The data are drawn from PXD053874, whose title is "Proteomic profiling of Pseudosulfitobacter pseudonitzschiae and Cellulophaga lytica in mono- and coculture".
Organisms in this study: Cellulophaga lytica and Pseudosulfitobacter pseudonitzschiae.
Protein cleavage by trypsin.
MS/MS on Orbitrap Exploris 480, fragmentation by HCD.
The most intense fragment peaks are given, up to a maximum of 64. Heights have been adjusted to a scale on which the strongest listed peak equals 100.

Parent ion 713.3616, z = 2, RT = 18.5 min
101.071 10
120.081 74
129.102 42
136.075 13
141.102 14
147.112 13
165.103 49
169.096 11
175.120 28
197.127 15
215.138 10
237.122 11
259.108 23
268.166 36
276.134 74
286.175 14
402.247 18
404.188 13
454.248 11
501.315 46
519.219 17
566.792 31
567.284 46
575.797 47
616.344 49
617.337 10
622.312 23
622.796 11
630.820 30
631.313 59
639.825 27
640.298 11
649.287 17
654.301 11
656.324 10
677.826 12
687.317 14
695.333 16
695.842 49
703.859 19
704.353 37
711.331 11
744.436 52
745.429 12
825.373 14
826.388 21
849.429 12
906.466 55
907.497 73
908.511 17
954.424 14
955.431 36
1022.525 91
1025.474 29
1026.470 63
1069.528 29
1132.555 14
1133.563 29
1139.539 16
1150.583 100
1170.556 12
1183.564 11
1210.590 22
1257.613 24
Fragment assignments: y9 (1150.583), y8 (1022.525), b2 (276.134), imm(F) (120.081), y7 (907.497), y10-NH3 2+ (631.313), y6 (744.436), y5 (616.344), y9 2+ (575.797), y9-NH3 2+ (567.284), y4 (501.315), prec-H2O 2+ (704.353), y9-H2O 2+ (566.792), y10-H2O 2+ (630.820), y9-NH3 (1133.563), y1 (175.120), y10 2+ (639.825), b2-NH3 (259.108), y3 (402.247), b4 (519.219), imm(Y) (136.075), b3 (404.188), y7 2+ (454.248), imm(Q) (101.071)
Assignment: FQQDYKDVNIR (99%)
Precursor mass error: +2.7 ppm; Matched intensity: 55%; Organism: Cellulophaga lytica; Precursor neutral mass: 1424.709 Da